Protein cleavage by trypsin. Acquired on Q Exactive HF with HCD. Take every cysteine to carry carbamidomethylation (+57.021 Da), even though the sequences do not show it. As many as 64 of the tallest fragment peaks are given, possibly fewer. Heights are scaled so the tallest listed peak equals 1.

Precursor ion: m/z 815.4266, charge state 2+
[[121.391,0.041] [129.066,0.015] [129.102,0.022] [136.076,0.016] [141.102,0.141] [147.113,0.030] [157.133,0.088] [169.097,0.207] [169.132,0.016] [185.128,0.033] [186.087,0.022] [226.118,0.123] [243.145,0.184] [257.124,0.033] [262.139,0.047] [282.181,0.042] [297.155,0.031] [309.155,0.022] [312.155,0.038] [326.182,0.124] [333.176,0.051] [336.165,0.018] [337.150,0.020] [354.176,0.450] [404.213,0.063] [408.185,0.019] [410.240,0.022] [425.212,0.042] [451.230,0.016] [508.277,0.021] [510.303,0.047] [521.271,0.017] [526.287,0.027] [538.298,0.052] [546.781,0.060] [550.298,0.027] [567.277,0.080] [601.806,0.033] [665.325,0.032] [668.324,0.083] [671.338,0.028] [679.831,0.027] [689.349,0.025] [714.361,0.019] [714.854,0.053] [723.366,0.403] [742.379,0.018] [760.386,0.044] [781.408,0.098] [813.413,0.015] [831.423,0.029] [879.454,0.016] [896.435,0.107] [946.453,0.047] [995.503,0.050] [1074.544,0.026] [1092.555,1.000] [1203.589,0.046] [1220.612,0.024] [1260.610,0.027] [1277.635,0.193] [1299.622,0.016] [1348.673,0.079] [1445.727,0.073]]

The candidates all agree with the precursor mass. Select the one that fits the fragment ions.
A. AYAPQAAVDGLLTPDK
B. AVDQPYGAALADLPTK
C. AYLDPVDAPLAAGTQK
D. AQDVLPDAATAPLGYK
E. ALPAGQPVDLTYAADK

E
Matches among the b and y ions: 3 for A, 1 for B, 1 for C, 1 for D and 20 for E.

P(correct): 99%
Explained peaks:
ion	m/z
internal-AG	129.07
y1-H2O	129.10
imm(Y)	136.08
internal-PA-CO	141.10
y1	147.11
a2	157.13
internal-PA	169.10
b2	185.13
internal-GQ	186.09
internal-QP	226.12
internal-AGQ	257.12
y2	262.14
b3	282.18
internal-PVD	312.16
y3	333.18
internal-PAGQ	354.18
y4	404.21
b5	410.24
internal-PAGQP	451.23
a6	510.30
b6-NH3	521.27
internal-PVDLT	526.29
b6	538.30
y10++	546.78
internal-PAGQPV	550.30
y5	567.28
y11-H2O++	601.81
y6	668.32
internal-PVDLTY	689.35
y14-H2O++	714.36
y14-NH3++	714.85
y14++	723.37
y7	781.41
y8	896.44
y9	995.50
y10-H2O	1074.54
y10	1092.56
y11-NH3	1203.59
y11	1220.61
y12-NH3	1260.61
y12	1277.64
y13	1348.67
y14	1445.73